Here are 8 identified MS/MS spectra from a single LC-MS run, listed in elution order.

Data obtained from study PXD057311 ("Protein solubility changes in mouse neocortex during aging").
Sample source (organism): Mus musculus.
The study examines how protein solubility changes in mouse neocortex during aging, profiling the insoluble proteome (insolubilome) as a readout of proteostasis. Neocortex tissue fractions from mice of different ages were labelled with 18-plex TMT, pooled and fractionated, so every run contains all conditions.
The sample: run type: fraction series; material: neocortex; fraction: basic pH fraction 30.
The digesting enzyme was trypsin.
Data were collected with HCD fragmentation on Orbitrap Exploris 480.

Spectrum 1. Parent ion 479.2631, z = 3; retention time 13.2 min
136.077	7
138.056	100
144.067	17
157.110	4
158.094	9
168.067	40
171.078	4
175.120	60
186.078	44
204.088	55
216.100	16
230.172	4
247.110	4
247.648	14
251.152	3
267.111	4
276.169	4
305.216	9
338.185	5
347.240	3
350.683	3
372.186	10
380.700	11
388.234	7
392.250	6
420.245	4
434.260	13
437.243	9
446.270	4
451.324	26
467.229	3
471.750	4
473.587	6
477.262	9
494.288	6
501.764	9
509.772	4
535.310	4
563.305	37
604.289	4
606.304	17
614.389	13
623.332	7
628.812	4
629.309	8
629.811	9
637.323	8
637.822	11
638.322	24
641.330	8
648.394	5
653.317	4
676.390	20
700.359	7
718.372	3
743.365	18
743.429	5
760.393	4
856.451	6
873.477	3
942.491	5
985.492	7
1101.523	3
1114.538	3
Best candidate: (tmtpro)-EEIHEYRR
Conf.: confident
Intensity explained: 40% | Cleavages seen: 6 of 7 | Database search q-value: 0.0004 | Protein match: Alpha-internexin (Ina, P46660)
Peaks accounted for: 136.08 (immonium Y) | 157.11 (y1-H2O) | 158.09 (y1-NH3) | 175.12 (y1) | 247.65 (y3++) | 305.22 (tag ion) | 372.19 (y5-NH3++) | 380.70 (y5++) | 434.26 (b1) | 437.24 (y6++) | 471.75 (b5++) | 473.59 (parent-NH3+++) | 477.26 (y3-NH3) | 494.29 (y3) | 501.76 (y7++) | 535.31 (a2) | 563.31 (b2) | 606.30 (y4-NH3) | 623.33 (y4) | 648.39 (a3) | 676.39 (b3) | 743.37 (y5-NH3) | 760.39 (y5) | 856.45 (y6-NH3) | 873.48 (y6) | 942.49 (b5) | 985.49 (y7-NH3)

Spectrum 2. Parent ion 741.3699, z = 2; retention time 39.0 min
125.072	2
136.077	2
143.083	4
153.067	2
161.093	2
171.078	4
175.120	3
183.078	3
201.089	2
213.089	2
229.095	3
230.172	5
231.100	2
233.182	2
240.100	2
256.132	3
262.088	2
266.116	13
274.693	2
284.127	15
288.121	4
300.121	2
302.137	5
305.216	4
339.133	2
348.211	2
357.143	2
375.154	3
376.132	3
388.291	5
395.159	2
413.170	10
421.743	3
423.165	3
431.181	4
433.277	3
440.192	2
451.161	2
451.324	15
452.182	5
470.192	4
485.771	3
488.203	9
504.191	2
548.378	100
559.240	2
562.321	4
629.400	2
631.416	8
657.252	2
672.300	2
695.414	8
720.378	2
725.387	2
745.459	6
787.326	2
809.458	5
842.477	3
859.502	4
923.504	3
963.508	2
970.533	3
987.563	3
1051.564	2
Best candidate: (ac)-ASTEGANNM(ox)PK(tmtpro)
Conf.: confident
Intensity explained: 69% | Cleavages seen: 9 of 10 | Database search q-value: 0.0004 | Protein match: Excitatory amino acid transporter 2 (Slc1a2, P43006)
Peaks accounted for: 183.08 (b2-H2O) | 201.09 (b2) | 213.09 (int(TE-H2O)) | 229.10 (int(NN)) | 231.10 (int(TE)) | 262.09 (int(NM(ox))) | 284.13 (b3-H2O) | 288.12 (int(TEG)) | 302.14 (b3) | 305.22 (tag ion) | 375.15 (int(STEG)) | 376.13 (int(NNM(ox))) | 413.17 (b4-H2O) | 431.18 (b4) | 451.32 (y1) | 470.19 (b5-H2O) | 488.20 (b5) | 548.38 (y2) | 559.24 (b6) | 631.42 (y3-CH4SO) | 695.41 (y3) | 745.46 (y4-CH4SO) | 787.33 (b8) | 809.46 (y4) | 859.50 (y5-CH4SO) | 923.50 (y5) | 987.56 (y7-CH4SO) | 1051.56 (y7)

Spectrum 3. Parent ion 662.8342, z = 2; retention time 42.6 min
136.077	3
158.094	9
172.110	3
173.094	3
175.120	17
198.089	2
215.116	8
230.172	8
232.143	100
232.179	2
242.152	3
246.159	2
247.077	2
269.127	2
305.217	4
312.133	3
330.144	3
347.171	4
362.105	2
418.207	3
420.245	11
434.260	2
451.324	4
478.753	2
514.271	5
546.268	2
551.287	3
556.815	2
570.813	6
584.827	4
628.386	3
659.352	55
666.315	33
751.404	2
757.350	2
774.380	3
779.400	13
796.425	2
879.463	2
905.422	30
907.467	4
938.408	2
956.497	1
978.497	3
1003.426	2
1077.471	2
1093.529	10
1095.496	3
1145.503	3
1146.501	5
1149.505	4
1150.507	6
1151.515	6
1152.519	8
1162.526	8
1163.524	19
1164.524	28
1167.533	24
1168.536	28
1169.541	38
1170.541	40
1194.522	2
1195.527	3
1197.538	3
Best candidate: (tmtpro)-DMDLQADGR
Conf.: confident
Intensity explained: 53% | Cleavages seen: 8 of 8 | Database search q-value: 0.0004
Peaks accounted for: 158.09 (y1-NH3) | 175.12 (y1) | 215.12 (y2-NH3) | 232.14 (y2) | 242.15 (int(LQ)) | 247.08 (int(MD)) | 305.22 (tag ion) | 330.14 (y3-NH3) | 347.17 (y3) | 418.21 (y4) | 420.25 (b1) | 546.27 (y5) | 551.29 (b2) | 659.35 (y6) | 666.32 (b3) | 751.40 (a4) | 757.35 (y7-NH3) | 774.38 (y7) | 779.40 (b4) | 879.46 (a5) | 905.42 (y8) | 907.47 (b5) | 978.50 (b6) | 1093.53 (b7)

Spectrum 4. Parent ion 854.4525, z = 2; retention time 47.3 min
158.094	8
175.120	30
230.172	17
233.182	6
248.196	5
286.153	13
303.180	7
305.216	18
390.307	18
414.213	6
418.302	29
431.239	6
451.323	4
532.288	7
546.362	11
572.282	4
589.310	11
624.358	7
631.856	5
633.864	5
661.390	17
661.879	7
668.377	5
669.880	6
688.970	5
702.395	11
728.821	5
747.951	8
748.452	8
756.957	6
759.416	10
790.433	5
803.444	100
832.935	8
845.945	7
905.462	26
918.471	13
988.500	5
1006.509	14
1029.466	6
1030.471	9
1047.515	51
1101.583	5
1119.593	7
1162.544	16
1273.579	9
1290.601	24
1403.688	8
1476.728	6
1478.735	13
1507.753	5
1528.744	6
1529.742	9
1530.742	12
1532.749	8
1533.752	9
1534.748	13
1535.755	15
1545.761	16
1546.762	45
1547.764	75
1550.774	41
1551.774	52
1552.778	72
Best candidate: (tmtpro)-IQDEDTIGTQQR
Conf.: confident
Intensity explained: 47% | Cleavages seen: 11 of 11 | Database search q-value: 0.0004 | Protein match: R3H domain containing 1 (R3hdm1, E9Q9Q2)
Peaks accounted for: 158.09 (y1-NH3) | 175.12 (y1) | 286.15 (y2-NH3) | 303.18 (y2) | 305.22 (tag ion) | 390.31 (a1) | 414.21 (y3-NH3) | 418.30 (b1) | 431.24 (y3) | 532.29 (y4) | 546.36 (b2) | 572.28 (y5-NH3) | 589.31 (y5) | 661.39 (b3) | 702.40 (y6) | 790.43 (b4) | 803.44 (y7) | 845.95 (parent-NH3++) | 905.46 (b5) | 918.47 (y8) | 988.50 (b6-H2O) | 1006.51 (b6) | 1047.52 (y9) | 1101.58 (b7-H2O) | 1119.59 (b7) | 1162.54 (y10) | 1273.58 (y11-NH3) | 1290.60 (y11)

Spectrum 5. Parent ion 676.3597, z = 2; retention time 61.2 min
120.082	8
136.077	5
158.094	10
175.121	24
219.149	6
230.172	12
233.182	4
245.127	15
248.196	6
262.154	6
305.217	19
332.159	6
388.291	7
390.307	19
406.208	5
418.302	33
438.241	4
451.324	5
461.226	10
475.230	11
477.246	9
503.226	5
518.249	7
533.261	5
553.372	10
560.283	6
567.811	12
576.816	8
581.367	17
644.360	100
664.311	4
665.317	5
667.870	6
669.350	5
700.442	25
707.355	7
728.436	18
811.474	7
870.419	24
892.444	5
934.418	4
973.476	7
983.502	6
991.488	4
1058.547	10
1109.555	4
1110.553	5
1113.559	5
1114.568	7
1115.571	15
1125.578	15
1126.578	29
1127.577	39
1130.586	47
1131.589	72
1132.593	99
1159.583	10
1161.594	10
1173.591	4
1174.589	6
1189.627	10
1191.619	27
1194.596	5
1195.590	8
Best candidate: (tmtpro)-IYFM(ox)AGSSR
Conf.: confident
Intensity explained: 41% | Cleavages seen: 7 of 8 | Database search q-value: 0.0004 | Protein match: Endoplasmin (Hsp90b1, P08113)
Peaks accounted for: 120.08 (immonium F) | 136.08 (immonium Y) | 158.09 (y1-NH3) | 175.12 (y1) | 245.13 (y2-NH3) | 262.15 (y2) | 305.22 (tag ion) | 332.16 (y3-NH3) | 390.31 (a1) | 406.21 (y4) | 418.30 (b1) | 477.25 (y5) | 553.37 (a2) | 560.28 (y6-CH4SO) | 581.37 (b2) | 644.36 (parent-CH4SO++) | 700.44 (a3) | 707.36 (y7-CH4SO) | 728.44 (b3) | 811.47 (b4-CH4SO) | 870.42 (y8-CH4SO) | 934.42 (y8) | 1159.58 (b8-H2O)

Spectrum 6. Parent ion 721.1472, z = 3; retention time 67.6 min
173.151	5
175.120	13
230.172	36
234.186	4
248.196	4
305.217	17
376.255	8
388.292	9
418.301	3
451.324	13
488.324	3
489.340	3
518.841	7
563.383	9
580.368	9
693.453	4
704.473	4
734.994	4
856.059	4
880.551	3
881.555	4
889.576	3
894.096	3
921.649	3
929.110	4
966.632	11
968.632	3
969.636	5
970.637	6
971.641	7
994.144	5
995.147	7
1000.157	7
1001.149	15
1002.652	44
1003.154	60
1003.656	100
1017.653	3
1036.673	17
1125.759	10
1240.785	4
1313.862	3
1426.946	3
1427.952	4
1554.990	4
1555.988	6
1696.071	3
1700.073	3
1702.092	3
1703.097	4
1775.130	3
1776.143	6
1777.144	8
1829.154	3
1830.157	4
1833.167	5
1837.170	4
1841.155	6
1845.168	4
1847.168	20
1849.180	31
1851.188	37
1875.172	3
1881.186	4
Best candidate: (tmtpro)-ALK(tmtpro)DK(tmtpro)IEK(tmtpro)
Conf.: probable
Intensity explained: 17% | Cleavages seen: 7 of 7 | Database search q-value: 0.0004 | Protein match: Endoplasmin (Hsp90b1, P08113)
Peaks accounted for: 305.22 (tag ion) | 376.26 (b1) | 451.32 (y1) | 489.34 (b2) | 518.84 (b4++) | 563.38 (y4++) | 580.37 (y2) | 693.45 (y3) | 734.99 (b5++) | 856.06 (b7++) | 921.65 (b3) | 1036.67 (b4) | 1125.76 (y4) | 1240.79 (y5)

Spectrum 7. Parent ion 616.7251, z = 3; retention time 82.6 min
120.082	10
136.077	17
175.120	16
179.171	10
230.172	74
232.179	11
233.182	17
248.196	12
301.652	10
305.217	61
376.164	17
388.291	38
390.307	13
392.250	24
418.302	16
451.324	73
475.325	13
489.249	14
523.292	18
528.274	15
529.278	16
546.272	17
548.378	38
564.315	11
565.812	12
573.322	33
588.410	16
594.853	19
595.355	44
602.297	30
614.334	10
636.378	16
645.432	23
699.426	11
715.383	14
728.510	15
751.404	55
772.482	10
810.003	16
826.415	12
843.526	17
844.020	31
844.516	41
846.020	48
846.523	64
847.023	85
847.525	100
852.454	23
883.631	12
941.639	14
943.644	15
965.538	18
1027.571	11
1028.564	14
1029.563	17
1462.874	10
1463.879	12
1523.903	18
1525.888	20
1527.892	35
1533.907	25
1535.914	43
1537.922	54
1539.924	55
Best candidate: (tmtpro)-SMLDTIK(tmtpro)K(tmtpro)
Conf.: probable
Intensity explained: 18% | Cleavages seen: 7 of 7 | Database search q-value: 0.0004 | Protein match: Glutamate receptor ionotropic, delta-1 (Grid1, Q61627)
Peaks accounted for: 305.22 (tag ion) | 392.25 (b1) | 451.32 (y1) | 523.29 (b2) | 636.38 (b3) | 699.43 (b7++) | 751.40 (b4) | 852.45 (b5) | 883.63 (y2) | 965.54 (b6)

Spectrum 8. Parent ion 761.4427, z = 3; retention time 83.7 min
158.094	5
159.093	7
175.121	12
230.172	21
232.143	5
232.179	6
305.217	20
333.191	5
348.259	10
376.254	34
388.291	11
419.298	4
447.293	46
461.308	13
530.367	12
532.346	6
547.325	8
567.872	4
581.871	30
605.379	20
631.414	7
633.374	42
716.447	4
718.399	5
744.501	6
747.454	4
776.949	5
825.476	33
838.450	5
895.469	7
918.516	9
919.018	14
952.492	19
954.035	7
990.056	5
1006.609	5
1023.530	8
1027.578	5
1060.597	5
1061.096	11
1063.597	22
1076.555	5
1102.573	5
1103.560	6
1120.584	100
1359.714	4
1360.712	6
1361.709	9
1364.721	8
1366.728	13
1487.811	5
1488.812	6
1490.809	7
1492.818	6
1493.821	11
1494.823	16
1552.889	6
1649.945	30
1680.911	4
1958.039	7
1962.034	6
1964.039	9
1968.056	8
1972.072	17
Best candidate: (tmtpro)-AAWPK(tmtpro)PAGGYQTITGR
Conf.: confident
Intensity explained: 65% | Cleavages seen: 14 of 15 | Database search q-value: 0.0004 | Protein match: E3 ubiquitin-protein ligase Praja-2 (Pja2, Q80U04)
Peaks accounted for: 158.09 (y1-NH3) | 159.09 (immonium W) | 175.12 (y1) | 232.14 (y2) | 305.22 (tag ion) | 333.19 (y3) | 348.26 (a1) | 376.25 (b1) | 419.30 (a2) | 447.29 (b2) | 530.37 (int(PK(tmtpro))) | 547.33 (y5) | 581.87 (b5++) | 605.38 (a3) | 633.37 (b3) | 716.45 (int(WPK(tmtpro))) | 776.95 (y12++) | 825.48 (y13++) | 838.45 (y7) | 895.47 (y8) | 918.52 (y14++) | 919.02 (b12++) | 952.49 (y9) | 954.04 (y15++) | 1023.53 (y10) | 1102.57 (y11-H2O) | 1103.56 (y11-NH3) | 1120.58 (y11) | 1552.89 (y12) | 1649.95 (y13)